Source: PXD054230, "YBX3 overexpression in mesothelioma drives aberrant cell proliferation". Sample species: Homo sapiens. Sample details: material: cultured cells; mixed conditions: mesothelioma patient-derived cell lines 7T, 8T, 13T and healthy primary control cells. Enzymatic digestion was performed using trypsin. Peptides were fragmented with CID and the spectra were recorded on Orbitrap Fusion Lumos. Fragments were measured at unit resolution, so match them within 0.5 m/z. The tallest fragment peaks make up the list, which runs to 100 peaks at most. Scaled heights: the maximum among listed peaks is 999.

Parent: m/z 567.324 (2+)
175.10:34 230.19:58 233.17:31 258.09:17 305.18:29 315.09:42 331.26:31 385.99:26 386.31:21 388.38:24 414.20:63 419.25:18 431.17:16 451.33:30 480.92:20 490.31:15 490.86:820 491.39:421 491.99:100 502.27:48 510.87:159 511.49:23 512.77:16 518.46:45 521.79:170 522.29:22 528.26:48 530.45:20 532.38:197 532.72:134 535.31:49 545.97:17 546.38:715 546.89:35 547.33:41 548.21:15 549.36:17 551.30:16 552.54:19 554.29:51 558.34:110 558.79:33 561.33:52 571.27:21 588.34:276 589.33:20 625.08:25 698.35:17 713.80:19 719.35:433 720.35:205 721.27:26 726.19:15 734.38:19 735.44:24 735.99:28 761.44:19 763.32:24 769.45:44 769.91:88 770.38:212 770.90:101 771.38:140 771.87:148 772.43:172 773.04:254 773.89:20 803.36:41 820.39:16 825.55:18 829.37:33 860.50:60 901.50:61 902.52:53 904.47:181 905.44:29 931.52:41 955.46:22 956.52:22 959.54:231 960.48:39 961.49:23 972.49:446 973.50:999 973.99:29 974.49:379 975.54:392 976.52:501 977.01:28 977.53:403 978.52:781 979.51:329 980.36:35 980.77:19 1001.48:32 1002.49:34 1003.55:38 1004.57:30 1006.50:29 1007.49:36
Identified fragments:
y1	175.10
y3	331.26
y4	491.39
y6 2+	510.87
a2	518.46
b2	546.38
prec-H2O 2+	558.34
y5-NH3	571.27
y5	588.34
y5 iso1	589.33
b5	860.50
a6	931.52
b6	959.54
b6 iso1	960.48
y6-NH3	1003.55
y6-NH3 iso1	1004.57
Putative peptide: (+42.01)-AK(+304.21)PC(+57.02)GVR 99%
Intensity explained: 20%; Bonds covered: 6 of 6; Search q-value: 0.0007; From protein: Proteasome activator complex subunit 2 (PSME2, Q9UL46); Taxon: Homo sapiens